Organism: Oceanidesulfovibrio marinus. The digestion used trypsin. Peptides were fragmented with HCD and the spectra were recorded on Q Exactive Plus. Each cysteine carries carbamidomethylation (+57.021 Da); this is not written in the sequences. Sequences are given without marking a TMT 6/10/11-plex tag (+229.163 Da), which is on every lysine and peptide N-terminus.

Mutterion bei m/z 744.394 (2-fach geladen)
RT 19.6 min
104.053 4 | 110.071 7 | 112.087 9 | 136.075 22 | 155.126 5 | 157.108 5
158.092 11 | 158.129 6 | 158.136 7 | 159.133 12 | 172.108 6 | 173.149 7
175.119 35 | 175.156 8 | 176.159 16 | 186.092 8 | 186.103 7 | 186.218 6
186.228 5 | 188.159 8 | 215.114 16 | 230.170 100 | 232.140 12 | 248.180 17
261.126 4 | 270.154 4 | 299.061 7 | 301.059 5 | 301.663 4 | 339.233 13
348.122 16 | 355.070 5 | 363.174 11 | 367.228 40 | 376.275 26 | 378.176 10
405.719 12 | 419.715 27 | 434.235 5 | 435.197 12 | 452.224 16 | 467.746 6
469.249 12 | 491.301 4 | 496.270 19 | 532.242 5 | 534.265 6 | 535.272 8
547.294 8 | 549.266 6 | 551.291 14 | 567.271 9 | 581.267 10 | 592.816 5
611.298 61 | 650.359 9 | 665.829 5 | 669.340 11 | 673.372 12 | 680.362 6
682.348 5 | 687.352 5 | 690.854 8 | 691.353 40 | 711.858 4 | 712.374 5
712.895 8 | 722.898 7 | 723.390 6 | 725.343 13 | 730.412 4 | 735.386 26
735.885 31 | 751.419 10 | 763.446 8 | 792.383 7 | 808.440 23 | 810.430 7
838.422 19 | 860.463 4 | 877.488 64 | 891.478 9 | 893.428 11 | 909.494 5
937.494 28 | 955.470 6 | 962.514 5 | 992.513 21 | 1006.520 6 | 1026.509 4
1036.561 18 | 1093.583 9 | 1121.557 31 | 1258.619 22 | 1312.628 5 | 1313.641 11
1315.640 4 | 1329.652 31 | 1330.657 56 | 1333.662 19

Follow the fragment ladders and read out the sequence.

The precursor sits at m/z 744.394 with charge 2+, so the neutral mass is 1486.773 Da.

The y series goes from the C-terminus, and its starting value is water plus a proton (19.018):
y1 175.119: +156.101 = R
y2 232.140: +57.021 = G
y4 452.224: +220.084 = a gap, perhaps G + Y
y5 551.291: +99.067 = V
y6 650.359: +99.068 = V
y7 763.446: +113.087 = L/I
y8 877.488: +114.042 = N
y9 992.513: +115.025 = D
y10 1121.557: +129.044 = E
Last y ion to MH+: 366.22 = H with the terminal +229.16

Reading from the N-terminal end, the b series starts at a proton (1.007):
b1 367.228: +366.221 = H with the terminal +229.16
b2 496.270: +129.042 = E
b3 611.298: +115.028 = D
b4 725.343: +114.045 = N
b5 838.422: +113.079 = L/I
b6 937.494: +99.072 = V
b7 1036.561: +99.067 = V
b8 1093.583: +57.022 = G
The whole peptide (MH+ - H2O) lies 376.19 above the last b ion, matching residues not identified by this step

Between the cleavages of b 1093.583 and y 232.140, by the precursor mass: 163.06 = Y

The matched peptide is HEDNLVVGYGR, calculated mass 1486.773 Da. The mass differences alone cannot distinguish L from I.

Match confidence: high, 99%
Ion assignments:
y1	175.119
y2	232.140
y4	452.224
y5	551.291
y6	650.359
y7	763.446
y8	877.488
y9	992.513
y10	1121.557
b1	367.228
b2	496.270
b3	611.298
b4	725.343
b5	838.422
b5(2+)	419.715
b6	937.494
b6(2+)	469.249
b7	1036.561
b8	1093.583
b8(2+)	547.294
y1-H2O	157.108
y1-NH3	158.092
y2-NH3	215.114
y3-NH3	378.176
y4-NH3	435.197
y5-NH3	534.265
y8-NH3	860.463
a1	339.233
a5	810.430
a6	909.494
prec-H2O(2+)	735.386
prec-NH3(2+)	735.885
imm. H	110.071
imm. R-NH3	112.087
imm. Y	136.075
whole tag	230.170